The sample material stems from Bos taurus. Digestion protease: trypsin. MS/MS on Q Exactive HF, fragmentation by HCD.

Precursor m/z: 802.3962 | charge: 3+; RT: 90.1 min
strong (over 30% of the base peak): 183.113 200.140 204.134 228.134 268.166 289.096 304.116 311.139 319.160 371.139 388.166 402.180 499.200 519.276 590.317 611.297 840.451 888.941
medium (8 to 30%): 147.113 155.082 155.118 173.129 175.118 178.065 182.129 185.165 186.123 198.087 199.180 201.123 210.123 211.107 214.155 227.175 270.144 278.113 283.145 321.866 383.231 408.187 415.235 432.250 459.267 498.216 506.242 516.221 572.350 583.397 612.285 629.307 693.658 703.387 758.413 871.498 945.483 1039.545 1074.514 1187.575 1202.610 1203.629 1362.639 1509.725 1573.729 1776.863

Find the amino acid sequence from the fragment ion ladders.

Precursor at m/z 802.3962 and 3+, hence neutral mass 2404.167 Da.

y ions, from the C-terminus, starting at water plus a proton (19.018):
y1 147.113: +128.095 = K
y2 204.134: +57.021 = G
y3 319.160: +115.026 = D
y4 432.250: +113.090 = L/I
y5 519.276: +87.026 = S
y6 590.317: +71.041 = A
y7 703.387: +113.070 = L/I
y8 840.451: +137.064 = H
y10 1039.545: +199.094 = a gap that could be A + Q
y11 1202.610: +163.065 = Y
y12 1362.639: +160.029 = C(+57.02)
y13 1509.725: +147.086 = F
MH+ minus the last y ion: 895.45 = an open gap

b series, read from the N-terminus, beginning at a proton (1.007):
b2 228.134: +227.127 = a gap that could be A + R, or L/I + N, or Q + V
b3 388.166: +160.032 = C(+57.02)
b4 516.221: +128.055 = Q
b5 629.307: +113.086 = L/I

Across the two ladders, b 629.307 to the complement of y 1509.725: 267.15 = an open gap

What the steps support is [227.127 Da]C[+57.0215]QL[267.15 Da]FC[+57.0215]Y[199.094 Da]HLASLDGK; they leave the rest open. L stands for leucine or isoleucine, which have the same mass.

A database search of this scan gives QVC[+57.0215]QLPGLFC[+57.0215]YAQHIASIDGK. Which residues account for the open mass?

227.127 = QV (calculated 227.127)
267.15 = PGL (calculated 267.158)
199.094 = AQ (calculated 199.096)
The peptide's calculated mass is 2404.167 Da.

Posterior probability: 0.99
Peaks accounted for: y1 at 147.113; int PG at 155.082; int SI-CO at 173.129; int SI-H2O at 183.113; y2-H2O at 186.123; a2 at 200.140; int SI at 201.123; y2 at 204.134; b2-H2O at 210.123; b2-NH3 at 211.107; b2 at 228.134; int LPG at 268.166; int C[+57.0215]Q at 289.096; y3 at 319.160; b3-NH3 at 371.139; b3 at 388.166; int C[+57.0215]QL at 402.180; int PGLF at 415.235; y4 at 432.250; b4-H2O at 498.216; b4-NH3 at 499.200; b4 at 516.221; y5 at 519.276; y6 at 590.317; b5-H2O at 611.297; b5-NH3 at 612.285; b5 at 629.307; y7 at 703.387; y8 at 840.451; y16++ at 888.941; y17++ at 945.483; y10 at 1039.545; y11 at 1202.610; y12 at 1362.639; y13 at 1509.725; y16 at 1776.863